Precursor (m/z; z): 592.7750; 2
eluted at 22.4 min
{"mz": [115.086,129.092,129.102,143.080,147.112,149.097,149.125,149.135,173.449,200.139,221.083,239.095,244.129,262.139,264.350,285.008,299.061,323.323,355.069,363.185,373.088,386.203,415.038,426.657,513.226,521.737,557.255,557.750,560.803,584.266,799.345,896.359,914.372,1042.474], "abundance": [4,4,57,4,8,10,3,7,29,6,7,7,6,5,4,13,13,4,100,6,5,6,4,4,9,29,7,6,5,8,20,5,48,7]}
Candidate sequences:
1. AAKDGESYTDK (99%)
Modifications: none
Chemical formula: C49H77N13O21
Calculated mass: 1183.5357 Da
Intensity explained: 50%
Backbone bonds with an ion: 7 of 10
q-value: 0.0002
Taxon: [Clostridium] asparagiforme
Measured neutral mass: 1183.535 Da
Identified fragments:
115.086,a2
129.102,y1-H2O
143.080,b2
147.112,y1
244.129,y2-H2O
262.139,y2
363.185,y3
386.203,b4
513.226,y9-NH3(2+)
521.737,y9(2+)
557.255,y10(2+)
584.266,parent-NH3(2+)
799.345,y7
896.359,y8-H2O
914.372,y8
1042.474,y9

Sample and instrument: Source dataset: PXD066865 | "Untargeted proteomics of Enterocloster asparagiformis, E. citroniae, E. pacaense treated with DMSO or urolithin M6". Conditions of this sample: material: cell lysate; treatment: vehicle (DMSO); time: 4 h. The enzyme used for digestion was trypsin. Instrument: Orbitrap Fusion.